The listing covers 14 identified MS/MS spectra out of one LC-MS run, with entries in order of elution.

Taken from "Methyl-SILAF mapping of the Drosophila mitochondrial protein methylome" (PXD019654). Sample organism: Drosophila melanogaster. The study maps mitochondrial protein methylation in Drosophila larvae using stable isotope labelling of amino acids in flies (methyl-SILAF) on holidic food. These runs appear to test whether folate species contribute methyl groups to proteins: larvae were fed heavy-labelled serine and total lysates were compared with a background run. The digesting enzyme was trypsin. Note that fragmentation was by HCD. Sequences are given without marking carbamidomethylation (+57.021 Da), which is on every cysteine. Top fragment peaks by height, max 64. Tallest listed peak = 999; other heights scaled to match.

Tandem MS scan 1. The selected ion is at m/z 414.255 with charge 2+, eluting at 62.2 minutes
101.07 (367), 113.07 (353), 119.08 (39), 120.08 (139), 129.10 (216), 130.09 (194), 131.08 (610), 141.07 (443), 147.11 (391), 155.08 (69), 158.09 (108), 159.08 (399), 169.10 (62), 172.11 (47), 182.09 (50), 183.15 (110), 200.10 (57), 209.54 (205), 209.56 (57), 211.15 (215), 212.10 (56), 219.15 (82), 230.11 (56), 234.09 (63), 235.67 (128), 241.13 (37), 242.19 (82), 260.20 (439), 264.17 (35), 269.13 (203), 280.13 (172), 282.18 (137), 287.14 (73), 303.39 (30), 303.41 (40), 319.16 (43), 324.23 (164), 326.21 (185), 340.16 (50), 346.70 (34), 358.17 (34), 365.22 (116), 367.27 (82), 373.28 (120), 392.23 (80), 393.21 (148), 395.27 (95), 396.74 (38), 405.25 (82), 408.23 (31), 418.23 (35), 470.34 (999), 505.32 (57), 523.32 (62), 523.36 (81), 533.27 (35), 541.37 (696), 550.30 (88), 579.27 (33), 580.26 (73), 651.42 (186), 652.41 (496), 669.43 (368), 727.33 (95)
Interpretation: GTQAPLLK
How sure: 99%
Protein match: Adenylate kinase 2 (Ak2, Q9U915)
Position in protein: 32-39
Species: Drosophila melanogaster
Neutral mass: 826.495 Da
Fragment assignments:
mz,ion
147.11,y1
260.20,y2
373.28,y3
470.34,y4
235.67,y4²⁺
541.37,y5
669.43,y6
159.08,b2
287.14,b3
358.17,b4
129.10,y1-H2O
130.09,y1-NH3
242.19,y2-H2O
652.41,y6-NH3
141.07,b2-H2O
269.13,b3-H2O
340.16,b4-H2O
550.30,b6-H2O
131.08,a2
405.25,prec-H2O²⁺
169.10,internal AP
172.11,internal QA-CO
183.15,internal PL-CO
200.10,internal QA
211.15,internal PL
212.10,internal TQ-H2O
230.11,internal TQ
282.18,internal APL
324.23,internal PLL
395.27,internal APLL
101.07,Imm-Q

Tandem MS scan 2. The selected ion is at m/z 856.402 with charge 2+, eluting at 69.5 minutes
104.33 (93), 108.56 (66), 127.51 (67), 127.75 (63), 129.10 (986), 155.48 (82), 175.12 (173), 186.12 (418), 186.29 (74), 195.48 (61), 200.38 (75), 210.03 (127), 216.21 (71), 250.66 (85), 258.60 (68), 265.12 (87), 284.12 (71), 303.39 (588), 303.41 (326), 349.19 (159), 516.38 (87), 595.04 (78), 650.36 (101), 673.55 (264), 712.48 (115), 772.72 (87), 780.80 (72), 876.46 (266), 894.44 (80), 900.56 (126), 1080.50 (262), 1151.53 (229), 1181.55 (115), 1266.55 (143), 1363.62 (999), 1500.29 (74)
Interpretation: YGKPDAGEEDVYAAAR
How sure: 90%
Neutral mass: 1710.789 Da
Fragment assignments:
mz,ion
175.12,y1
650.36,y6
894.44,y8
1080.50,y10
1151.53,y11
1266.55,y12
1363.62,y13
349.19,b3
284.12,internal PDA

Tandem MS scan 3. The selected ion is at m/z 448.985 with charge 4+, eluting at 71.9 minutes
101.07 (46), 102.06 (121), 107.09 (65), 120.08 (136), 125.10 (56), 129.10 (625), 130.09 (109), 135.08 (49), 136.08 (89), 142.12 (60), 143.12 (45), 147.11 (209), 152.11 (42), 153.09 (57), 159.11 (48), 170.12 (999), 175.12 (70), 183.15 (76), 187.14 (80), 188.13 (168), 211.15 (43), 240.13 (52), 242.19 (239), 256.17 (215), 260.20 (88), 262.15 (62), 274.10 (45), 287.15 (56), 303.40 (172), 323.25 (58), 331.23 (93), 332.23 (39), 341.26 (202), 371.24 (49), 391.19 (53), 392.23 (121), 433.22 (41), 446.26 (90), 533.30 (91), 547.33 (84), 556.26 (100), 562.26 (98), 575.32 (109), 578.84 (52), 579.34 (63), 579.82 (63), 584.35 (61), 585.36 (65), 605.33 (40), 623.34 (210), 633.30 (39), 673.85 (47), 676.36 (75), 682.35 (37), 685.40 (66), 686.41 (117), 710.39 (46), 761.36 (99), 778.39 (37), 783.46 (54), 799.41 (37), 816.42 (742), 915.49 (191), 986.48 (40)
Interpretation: FREEAQKLEESDALK
How sure: 99%
Neutral mass: 1791.911 Da
Fragment assignments:
mz,ion
147.11,y1
260.20,y2
331.23,y3
446.26,y4
533.30,y5
433.22,b3
562.26,b4
633.30,b5
761.36,b6
129.10,y1-H2O
130.09,y1-NH3
242.19,y2-H2O
287.15,b2-NH3
101.07,Imm-Q
102.06,Imm-E
120.08,Imm-F

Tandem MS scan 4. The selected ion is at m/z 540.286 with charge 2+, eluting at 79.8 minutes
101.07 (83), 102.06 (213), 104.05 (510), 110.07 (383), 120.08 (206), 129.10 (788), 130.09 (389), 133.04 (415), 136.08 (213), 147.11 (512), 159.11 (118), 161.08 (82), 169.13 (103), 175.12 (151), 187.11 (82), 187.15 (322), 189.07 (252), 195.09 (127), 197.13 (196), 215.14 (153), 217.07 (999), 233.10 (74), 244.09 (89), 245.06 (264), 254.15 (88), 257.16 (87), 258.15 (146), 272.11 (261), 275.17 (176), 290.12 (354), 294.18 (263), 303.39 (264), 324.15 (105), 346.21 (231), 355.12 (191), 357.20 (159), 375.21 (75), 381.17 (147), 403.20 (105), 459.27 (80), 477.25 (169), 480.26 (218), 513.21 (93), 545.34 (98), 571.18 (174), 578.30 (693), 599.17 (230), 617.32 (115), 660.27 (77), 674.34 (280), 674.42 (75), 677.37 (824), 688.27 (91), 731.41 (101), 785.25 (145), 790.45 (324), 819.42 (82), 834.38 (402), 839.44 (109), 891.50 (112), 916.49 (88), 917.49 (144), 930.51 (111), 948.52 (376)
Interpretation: MGTLVTMAQK
How sure: 99%
Protein match: Large ribosomal subunit protein mL66 (mRpS18A, Q8IGA1)
Position in protein: 110-119
Species: Drosophila melanogaster
Neutral mass: 1078.557 Da
Fragment assignments:
mz,ion
147.11,y1
275.17,y2
346.21,y3
477.25,y4
578.30,y5
677.37,y6
790.45,y7
891.50,y8
948.52,y9
189.07,b2
290.12,b3
403.20,b4
129.10,y1-H2O
130.09,y1-NH3
257.16,y2-H2O
258.15,y2-NH3
930.51,y9-H2O
272.11,b3-H2O
161.08,a2
375.21,a4
101.07,Imm-Q
104.05,Imm-M

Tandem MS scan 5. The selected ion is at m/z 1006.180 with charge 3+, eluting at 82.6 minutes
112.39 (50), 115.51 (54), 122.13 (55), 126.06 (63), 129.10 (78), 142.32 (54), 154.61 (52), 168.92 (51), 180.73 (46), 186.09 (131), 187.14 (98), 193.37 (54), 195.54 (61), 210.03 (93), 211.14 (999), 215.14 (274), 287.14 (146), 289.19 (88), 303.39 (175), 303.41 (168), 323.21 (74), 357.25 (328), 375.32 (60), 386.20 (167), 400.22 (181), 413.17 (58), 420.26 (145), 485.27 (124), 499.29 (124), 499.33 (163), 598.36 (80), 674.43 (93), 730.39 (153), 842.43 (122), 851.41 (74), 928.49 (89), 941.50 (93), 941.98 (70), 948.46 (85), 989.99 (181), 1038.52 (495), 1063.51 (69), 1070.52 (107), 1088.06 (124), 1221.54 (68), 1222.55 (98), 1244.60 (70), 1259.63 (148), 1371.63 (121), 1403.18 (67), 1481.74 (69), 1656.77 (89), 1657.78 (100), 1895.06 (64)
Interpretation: ITGQVVEDVPPPKPAEDQSTDQADAAPIK
How sure: 90%
Protein match: Isoform A of Lon protease homolog, mitochondrial (Lon, Q7KUT2-2)
Position in protein: 185-213
Species: Drosophila melanogaster
Neutral mass: 3015.518 Da
Fragment assignments:
mz,ion
357.25,y3
499.33,y5
928.49,y9
1244.60,y12
1656.77,y16
989.99,y19²⁺
1038.52,y20²⁺
1088.06,y21²⁺
1259.63,y24²⁺
215.14,b2
400.22,b4
499.29,b5
598.36,b6
842.43,b8
941.50,b9
129.10,y1-H2O
941.98,b18-H2O²⁺
187.14,a2
287.14,internal TGQ
323.21,internal PPK
386.20,internal TGQV
413.17,internal PAED
420.26,internal PPPK
1657.78,y16 iso1

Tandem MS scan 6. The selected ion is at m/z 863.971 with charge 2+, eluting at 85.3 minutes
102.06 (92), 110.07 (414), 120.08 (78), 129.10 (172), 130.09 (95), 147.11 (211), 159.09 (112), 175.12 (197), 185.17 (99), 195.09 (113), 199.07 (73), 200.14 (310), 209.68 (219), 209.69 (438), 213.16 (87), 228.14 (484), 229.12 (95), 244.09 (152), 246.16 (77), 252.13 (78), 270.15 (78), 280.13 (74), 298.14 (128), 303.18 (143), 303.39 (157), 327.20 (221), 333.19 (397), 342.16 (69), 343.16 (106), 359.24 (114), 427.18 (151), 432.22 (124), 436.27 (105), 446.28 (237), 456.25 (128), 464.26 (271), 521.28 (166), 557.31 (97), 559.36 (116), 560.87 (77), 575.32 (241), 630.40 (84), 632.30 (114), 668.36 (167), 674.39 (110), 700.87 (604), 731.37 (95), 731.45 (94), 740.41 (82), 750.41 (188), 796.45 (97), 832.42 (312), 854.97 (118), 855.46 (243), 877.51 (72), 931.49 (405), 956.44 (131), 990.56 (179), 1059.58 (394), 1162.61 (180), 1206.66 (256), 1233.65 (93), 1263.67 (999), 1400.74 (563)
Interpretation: NLVHGFKVTVAEEGAR
How sure: 99%
Protein match: Phosphate carrier protein, mitochondrial (Mpcp2, Q9XZE4)
Position in protein: 99-114
Species: Drosophila melanogaster
Neutral mass: 1725.927 Da
Fragment assignments:
mz,ion
175.12,y1
246.16,y2
303.18,y3
432.22,y4
632.30,y6
731.37,y7
832.42,y8
931.49,y9
1059.58,y10
1206.66,y11
1263.67,y12
1400.74,y13
700.87,y13²⁺
750.41,y14²⁺
228.14,b2
327.20,b3
464.26,b4
521.28,b5
668.36,b6
796.45,b7
877.51,b8-H2O
200.14,a2
436.27,a4
854.97,prec-H2O²⁺
855.46,prec-NH3²⁺
185.17,internal LV-CO
195.09,internal HG
213.16,internal LV
333.19,internal GFK
342.16,internal HGF
102.06,Imm-E
110.07,Imm-H
120.08,Imm-F

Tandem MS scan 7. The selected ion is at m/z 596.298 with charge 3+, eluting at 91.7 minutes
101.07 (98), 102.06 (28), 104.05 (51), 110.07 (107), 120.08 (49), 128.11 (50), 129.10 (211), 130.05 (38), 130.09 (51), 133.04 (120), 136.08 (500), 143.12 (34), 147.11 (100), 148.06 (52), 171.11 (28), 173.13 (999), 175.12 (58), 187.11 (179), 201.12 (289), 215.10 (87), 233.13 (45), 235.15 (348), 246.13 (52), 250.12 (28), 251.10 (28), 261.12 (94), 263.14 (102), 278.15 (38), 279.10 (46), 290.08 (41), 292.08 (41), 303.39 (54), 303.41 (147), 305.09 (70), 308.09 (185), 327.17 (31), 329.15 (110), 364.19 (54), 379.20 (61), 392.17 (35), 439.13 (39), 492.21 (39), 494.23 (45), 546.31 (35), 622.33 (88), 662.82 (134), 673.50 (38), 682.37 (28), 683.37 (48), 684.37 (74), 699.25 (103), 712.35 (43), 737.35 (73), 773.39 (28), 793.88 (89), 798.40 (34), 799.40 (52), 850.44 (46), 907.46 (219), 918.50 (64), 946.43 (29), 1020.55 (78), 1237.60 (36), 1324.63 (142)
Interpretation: TVYVSGCLGLDKDTMK
How sure: 99%
Protein match: RutC family protein UK114 (UK114, Q9V3W0)
Position in protein: 30-45
Species: Drosophila melanogaster
Neutral mass: 1785.872 Da
Fragment assignments:
mz,ion
147.11,y1
278.15,y2
379.20,y3
494.23,y4
622.33,y5
737.35,y6
850.44,y7
907.46,y8
1020.55,y9
1237.60,y11
1324.63,y12
662.82,y12²⁺
712.35,y13²⁺
793.88,y14²⁺
201.12,b2
364.19,b3
129.10,y1-H2O
130.09,y1-NH3
261.12,y2-NH3
173.13,a2
143.12,internal LG-CO
171.11,internal LG
187.11,internal VS
235.15,internal VY-CO
263.14,internal VY
305.09,internal SGC
104.05,Imm-M
133.04,Imm-C(cam)
136.08,Imm-Y

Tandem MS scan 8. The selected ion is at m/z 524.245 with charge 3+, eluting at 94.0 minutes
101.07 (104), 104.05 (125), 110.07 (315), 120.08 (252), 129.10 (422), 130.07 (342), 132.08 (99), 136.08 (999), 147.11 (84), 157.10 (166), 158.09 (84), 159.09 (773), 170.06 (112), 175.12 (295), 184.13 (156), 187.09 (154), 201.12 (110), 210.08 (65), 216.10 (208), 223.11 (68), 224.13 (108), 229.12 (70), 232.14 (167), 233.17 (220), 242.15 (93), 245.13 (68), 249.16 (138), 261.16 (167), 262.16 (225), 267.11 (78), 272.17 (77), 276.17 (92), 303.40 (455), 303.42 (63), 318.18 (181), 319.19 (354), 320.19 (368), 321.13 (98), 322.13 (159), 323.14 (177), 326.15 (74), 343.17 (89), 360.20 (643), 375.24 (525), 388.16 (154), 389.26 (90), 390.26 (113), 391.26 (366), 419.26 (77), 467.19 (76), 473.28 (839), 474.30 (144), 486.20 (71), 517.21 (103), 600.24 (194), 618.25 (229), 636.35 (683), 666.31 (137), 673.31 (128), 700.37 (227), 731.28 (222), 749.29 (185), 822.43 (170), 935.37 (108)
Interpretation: SYHETMWYIQGR
How sure: 99%
Protein match: LD44914p (Dmel\CG1635, Q95TK5)
Position in protein: 427-438
Species: Drosophila melanogaster
Neutral mass: 1569.713 Da
Fragment assignments:
mz,ion
175.12,y1
232.14,y2
360.20,y3
473.28,y4
636.35,y5
822.43,y6
388.16,b3
517.21,b4
618.25,b5
749.29,b6
935.37,b7
158.09,y1-NH3
343.17,y3-NH3
600.24,b5-H2O
731.28,b6-H2O
223.11,a2
242.15,internal IQ
267.11,internal HE
101.07,Imm-Q
104.05,Imm-M
110.07,Imm-H
136.08,Imm-Y
159.09,Imm-W

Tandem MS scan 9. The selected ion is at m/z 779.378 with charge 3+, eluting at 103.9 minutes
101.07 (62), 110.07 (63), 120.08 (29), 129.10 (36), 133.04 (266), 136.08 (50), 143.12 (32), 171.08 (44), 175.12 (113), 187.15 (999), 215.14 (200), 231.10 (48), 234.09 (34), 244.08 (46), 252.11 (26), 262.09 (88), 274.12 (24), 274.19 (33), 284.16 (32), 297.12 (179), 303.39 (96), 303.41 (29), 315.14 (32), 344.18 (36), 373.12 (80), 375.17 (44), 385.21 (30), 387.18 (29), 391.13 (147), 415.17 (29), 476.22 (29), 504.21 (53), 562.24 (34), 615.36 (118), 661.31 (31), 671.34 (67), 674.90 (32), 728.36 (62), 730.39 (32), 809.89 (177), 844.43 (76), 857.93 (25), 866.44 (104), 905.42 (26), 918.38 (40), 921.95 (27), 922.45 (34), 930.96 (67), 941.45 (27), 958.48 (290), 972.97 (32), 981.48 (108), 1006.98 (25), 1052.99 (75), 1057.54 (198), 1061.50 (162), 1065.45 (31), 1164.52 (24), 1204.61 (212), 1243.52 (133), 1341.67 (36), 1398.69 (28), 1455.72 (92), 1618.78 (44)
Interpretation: TLCTEIYGGHFVNNDNNLVR
How sure: 99%
Protein match: Complex I assembly factor Egm, mitochondrial (Egm, Q5U117)
Position in protein: 599-618
Species: Drosophila melanogaster
Neutral mass: 2335.112 Da
Fragment assignments:
mz,ion
175.12,y1
274.19,y2
615.36,y5
730.39,y6
844.43,y7
958.48,y8
1057.54,y9
1204.61,y10
1341.67,y11
671.34,y11²⁺
1398.69,y12
1455.72,y13
728.36,y13²⁺
1618.78,y14
809.89,y14²⁺
866.44,y15²⁺
930.96,y16²⁺
981.48,y17²⁺
1061.50,y18²⁺
215.14,b2
375.17,b3
476.22,b4
941.45,y8-NH3
857.93,y15-NH3²⁺
921.95,y16-H2O²⁺
922.45,y16-NH3²⁺
972.97,y17-NH3²⁺
1052.99,y18-NH3²⁺
187.15,a2
231.10,internal TE
234.09,internal CT-CO
244.08,internal CT-H2O
252.11,internal GGH
262.09,internal CT
274.12,internal LC
344.18,internal TEI
373.12,internal CTE-H2O
391.13,internal CTE
415.17,internal YGGH
504.21,internal LCTE
110.07,Imm-H
120.08,Imm-F
133.04,Imm-C(cam)
136.08,Imm-Y

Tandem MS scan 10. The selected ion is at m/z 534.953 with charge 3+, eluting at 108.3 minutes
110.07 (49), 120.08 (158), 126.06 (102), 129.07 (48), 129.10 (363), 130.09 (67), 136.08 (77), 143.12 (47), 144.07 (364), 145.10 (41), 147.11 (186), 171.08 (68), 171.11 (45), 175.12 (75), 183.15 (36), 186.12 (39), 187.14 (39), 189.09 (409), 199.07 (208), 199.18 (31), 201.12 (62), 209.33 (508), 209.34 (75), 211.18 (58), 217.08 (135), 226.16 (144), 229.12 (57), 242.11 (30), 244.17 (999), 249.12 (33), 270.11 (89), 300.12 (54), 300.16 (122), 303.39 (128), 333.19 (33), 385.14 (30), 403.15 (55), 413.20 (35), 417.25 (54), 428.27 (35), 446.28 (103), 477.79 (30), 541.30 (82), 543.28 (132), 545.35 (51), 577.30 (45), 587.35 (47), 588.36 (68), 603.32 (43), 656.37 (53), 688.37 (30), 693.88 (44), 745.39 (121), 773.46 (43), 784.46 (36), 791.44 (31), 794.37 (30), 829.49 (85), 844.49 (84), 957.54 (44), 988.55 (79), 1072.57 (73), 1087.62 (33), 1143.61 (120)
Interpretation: DTADLVGFKLPSDPK
How sure: 99%
Neutral mass: 1601.837 Da
Fragment assignments:
mz,ion
147.11,y1
244.17,y2
543.28,y5
656.37,y6
784.46,y7
988.55,y9
1087.62,y10
693.88,y13²⁺
217.08,b2
403.15,b4
129.10,y1-H2O
130.09,y1-NH3
226.16,y2-H2O
199.07,b2-H2O
270.11,b3-H2O
385.14,b4-H2O
189.09,a2
201.12,internal DL-CO
229.12,internal DL
300.12,internal PSD
300.16,internal ADL
333.19,internal GFK
413.20,internal LPSD
446.28,internal GFKL
120.08,Imm-F

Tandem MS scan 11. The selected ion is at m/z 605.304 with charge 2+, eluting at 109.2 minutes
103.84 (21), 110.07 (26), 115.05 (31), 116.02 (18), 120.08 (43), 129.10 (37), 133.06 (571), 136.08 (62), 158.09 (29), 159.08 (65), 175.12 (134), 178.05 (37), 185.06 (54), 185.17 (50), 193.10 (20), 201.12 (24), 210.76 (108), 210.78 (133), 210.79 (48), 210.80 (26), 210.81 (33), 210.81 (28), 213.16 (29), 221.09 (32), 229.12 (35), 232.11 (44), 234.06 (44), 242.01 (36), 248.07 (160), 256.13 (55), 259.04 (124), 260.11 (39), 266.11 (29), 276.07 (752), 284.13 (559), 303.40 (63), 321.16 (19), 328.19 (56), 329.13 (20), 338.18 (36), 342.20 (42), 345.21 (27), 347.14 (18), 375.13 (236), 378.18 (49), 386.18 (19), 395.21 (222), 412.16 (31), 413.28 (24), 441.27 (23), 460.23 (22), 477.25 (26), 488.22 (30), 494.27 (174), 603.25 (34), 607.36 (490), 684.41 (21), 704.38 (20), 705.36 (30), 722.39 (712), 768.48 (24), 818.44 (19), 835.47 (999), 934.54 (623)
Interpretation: DCVIDLVGYR
How sure: 99%
Protein match: 2-oxoglutarate dehydrogenase, mitochondrial (Ogdh1, A8JNU6)
Position in protein: 494-503
Species: Drosophila melanogaster
Neutral mass: 1208.593 Da
Fragment assignments:
mz,ion
175.12,y1
338.18,y2
395.21,y3
494.27,y4
607.36,y5
722.39,y6
835.47,y7
934.54,y8
276.07,b2
375.13,b3
488.22,b4
603.25,b5
158.09,y1-NH3
321.16,y2-NH3
378.18,y3-NH3
477.25,y4-NH3
704.38,y6-H2O
705.36,y6-NH3
818.44,y7-NH3
248.07,a2
347.14,a3
460.23,a4
185.17,internal VI-CO
193.10,internal GY-CO
201.12,internal ID-CO
213.16,internal VI
221.09,internal GY
229.12,internal ID
232.11,internal CV-CO
260.11,internal CV
328.19,internal VID
342.20,internal IDL
441.27,internal VIDL
136.08,Imm-Y

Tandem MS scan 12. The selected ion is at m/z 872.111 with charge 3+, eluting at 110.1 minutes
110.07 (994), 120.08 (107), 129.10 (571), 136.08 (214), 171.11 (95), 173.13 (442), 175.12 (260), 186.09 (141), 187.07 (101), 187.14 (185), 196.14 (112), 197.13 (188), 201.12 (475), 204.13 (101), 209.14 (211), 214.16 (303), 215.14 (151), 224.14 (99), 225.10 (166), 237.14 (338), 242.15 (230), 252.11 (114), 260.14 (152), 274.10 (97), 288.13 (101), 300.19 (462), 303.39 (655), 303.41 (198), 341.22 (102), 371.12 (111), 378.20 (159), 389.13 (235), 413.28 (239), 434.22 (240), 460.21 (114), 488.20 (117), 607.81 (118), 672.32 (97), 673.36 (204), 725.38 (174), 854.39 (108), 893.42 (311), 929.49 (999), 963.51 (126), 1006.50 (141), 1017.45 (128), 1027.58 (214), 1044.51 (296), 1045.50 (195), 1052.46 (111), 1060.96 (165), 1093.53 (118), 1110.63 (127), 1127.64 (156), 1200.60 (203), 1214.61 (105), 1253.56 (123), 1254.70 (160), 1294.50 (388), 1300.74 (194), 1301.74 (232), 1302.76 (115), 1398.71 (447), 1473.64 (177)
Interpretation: SIVLLHACAHNPTGVDPTLEQWR
How sure: 90%
Neutral mass: 2613.311 Da
Fragment assignments:
mz,ion
175.12,y1
929.49,y7
1044.51,y8
1200.60,y10
1398.71,y12
201.12,b2
300.19,b3
413.28,b4
173.13,a2
110.07,Imm-H

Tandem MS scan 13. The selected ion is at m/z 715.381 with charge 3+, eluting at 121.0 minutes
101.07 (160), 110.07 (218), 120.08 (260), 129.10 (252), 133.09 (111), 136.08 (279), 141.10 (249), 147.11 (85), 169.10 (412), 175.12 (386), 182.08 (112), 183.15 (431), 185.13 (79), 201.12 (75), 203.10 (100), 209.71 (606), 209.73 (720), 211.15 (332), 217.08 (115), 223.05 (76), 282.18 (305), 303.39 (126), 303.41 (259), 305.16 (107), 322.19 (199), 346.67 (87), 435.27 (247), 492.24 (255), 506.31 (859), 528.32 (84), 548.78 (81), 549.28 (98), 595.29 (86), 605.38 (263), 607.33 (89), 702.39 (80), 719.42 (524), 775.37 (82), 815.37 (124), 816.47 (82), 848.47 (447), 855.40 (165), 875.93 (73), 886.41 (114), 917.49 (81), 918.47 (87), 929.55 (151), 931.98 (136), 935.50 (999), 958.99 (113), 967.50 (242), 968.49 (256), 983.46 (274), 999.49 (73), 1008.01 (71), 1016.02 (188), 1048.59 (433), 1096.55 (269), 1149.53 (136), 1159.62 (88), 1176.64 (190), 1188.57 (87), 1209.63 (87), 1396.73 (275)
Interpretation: LPAITDHGYQLSENVAIFR
How sure: 99%
Neutral mass: 2143.121 Da
Fragment assignments:
mz,ion
175.12,y1
322.19,y2
435.27,y3
506.31,y4
605.38,y5
719.42,y6
848.47,y7
935.50,y8
1048.59,y9
1176.64,y10
1396.73,y12
931.98,y16²⁺
967.50,y17²⁺
1016.02,y18²⁺
211.15,b2
282.18,b3
968.49,b9
1096.55,b10
548.78,b10²⁺
1209.63,b11
305.16,y2-NH3
702.39,y6-NH3
917.49,y8-H2O
918.47,y8-NH3
1159.62,y10-NH3
958.99,y17-NH3²⁺
183.15,a2
141.10,internal PA-CO
169.10,internal PA
185.13,internal AI
201.12,internal LS
217.08,internal TD
101.07,Imm-Q
110.07,Imm-H
120.08,Imm-F
136.08,Imm-Y
549.28,b10²⁺ iso1

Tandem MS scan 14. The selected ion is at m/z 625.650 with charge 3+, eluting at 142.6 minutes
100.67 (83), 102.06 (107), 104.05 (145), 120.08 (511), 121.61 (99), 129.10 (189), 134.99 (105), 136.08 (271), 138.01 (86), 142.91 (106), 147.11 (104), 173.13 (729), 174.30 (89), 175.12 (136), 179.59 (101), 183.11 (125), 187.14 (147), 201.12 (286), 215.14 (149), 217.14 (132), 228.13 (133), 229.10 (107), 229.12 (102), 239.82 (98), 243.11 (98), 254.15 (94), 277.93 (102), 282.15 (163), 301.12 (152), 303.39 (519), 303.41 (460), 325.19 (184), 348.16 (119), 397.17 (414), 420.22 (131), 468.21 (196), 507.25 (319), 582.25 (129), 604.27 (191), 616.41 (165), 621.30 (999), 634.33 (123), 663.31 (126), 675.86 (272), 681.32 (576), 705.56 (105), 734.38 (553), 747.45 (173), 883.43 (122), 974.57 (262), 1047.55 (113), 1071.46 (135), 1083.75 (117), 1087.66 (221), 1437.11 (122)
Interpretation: (pyro)-QGLDANVFAEIINSSTGR
How sure: 99%
Neutral mass: 1873.928 Da
Fragment assignments:
mz,ion
175.12,y1
420.22,y4
507.25,y5
621.30,y6
734.38,y7
1047.55,y10
282.15,b3
397.17,b4
468.21,b5
582.25,b6
681.32,b7
604.27,y6-NH3
663.31,b7-H2O
254.15,a3
228.13,internal IN
229.12,internal LD
301.12,internal DAN
348.16,internal FAE
102.06,Imm-E
120.08,Imm-F
Probable second peptide in the scan: SLTLNQMINIMLDLKK (3+, m/z 625.69): y1 147.11, b2 201.12, y5 616.41, y6 747.45, y8 974.57, y9 1087.66